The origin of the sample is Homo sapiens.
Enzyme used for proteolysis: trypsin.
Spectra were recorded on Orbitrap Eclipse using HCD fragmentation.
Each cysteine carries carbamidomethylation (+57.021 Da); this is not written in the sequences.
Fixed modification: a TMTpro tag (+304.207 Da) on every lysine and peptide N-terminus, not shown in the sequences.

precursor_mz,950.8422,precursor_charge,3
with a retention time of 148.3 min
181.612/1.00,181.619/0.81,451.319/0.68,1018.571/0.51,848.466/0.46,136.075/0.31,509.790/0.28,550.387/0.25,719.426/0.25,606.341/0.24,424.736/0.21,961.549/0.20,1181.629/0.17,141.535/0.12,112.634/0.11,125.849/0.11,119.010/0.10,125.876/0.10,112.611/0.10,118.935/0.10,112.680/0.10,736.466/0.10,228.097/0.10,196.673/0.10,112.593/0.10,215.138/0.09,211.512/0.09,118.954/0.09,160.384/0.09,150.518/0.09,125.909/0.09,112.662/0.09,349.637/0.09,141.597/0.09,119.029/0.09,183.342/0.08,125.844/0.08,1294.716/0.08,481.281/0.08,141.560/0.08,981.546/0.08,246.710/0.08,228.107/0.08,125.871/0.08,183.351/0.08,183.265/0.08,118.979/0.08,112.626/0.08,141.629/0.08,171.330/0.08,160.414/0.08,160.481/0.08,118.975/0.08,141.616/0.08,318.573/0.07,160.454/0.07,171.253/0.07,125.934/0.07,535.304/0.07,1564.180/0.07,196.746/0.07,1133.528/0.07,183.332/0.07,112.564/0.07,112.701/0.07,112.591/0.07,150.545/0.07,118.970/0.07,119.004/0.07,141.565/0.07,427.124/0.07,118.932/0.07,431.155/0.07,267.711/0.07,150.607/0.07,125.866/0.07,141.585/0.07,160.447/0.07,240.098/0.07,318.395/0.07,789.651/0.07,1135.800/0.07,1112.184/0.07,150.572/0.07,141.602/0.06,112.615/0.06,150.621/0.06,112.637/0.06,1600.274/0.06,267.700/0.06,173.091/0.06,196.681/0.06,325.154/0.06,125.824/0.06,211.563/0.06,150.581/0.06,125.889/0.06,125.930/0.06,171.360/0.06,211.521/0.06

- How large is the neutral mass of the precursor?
  2849.505 Da, calculated as (m/z − 1.00728) × 3.

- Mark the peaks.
  136.075 immonium Y; 431.155 internal-DEW; 451.319 y1; 535.304 b2; 550.387 y2; 606.341 b3; 719.426 b4; 736.466 y3; 848.466 b5; 961.549 b6; 1018.571 b7; 1181.629 b8; 1294.716 b9

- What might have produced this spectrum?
  ETAIELGYLTAEQFDEWVK (prob. 0.99)

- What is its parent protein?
  Fumarate hydratase, mitochondrial (FH, P07954), residues 484 to 502.